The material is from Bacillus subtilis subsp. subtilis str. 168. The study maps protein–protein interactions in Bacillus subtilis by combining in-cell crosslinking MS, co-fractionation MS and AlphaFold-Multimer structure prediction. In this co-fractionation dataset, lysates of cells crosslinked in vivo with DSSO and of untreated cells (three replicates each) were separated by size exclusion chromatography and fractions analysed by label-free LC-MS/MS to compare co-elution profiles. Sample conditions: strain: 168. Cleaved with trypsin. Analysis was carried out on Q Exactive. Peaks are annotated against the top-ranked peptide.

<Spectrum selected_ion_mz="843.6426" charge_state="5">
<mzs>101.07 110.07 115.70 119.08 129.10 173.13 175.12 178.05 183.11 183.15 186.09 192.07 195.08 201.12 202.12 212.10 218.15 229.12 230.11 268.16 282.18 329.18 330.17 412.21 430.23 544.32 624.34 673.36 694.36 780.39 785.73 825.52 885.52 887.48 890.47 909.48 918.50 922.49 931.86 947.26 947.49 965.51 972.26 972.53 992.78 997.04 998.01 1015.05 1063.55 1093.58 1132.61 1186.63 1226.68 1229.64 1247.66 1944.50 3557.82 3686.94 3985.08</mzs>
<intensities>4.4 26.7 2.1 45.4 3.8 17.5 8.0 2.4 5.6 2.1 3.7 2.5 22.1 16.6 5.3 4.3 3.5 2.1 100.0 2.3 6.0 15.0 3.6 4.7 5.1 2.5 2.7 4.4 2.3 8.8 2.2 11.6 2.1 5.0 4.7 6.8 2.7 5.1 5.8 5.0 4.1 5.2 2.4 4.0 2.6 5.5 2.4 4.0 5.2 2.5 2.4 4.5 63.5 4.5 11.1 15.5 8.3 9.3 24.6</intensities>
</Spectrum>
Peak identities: 101.07 immonium Q; 110.07 immonium H; 173.13 int(VT-28); 175.12 y1; 183.11 int(VT-18); 201.12 int(VT); 202.12 a2; 212.10 b2-18; 229.12 int(VE); 230.11 b2; 329.18 b3; 330.17 int(TVE); 412.21 b4-18; 430.23 b4; 544.32 y4; 673.36 y5; 931.86 y24^3; 965.51 y16^2; 1015.05 y17^2; 1093.58 y28^3; 1226.68 y10; 3985.08 y34
Call: TQVTVEYDENNKPVRIDAIVISTQHHPEITLEQIQR
Confidence: 0.90
Modified residues: none; Formula: C183H297N53O61; Theoretical neutral mass: 4213.1767 Da; Intensity explained: 58%; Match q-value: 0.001; Protein match: S-adenosylmethionine synthase (metK, P54419); Residues: 180-215; Protein's organism: Bacillus subtilis; Measured neutral mass: 4213.177 Da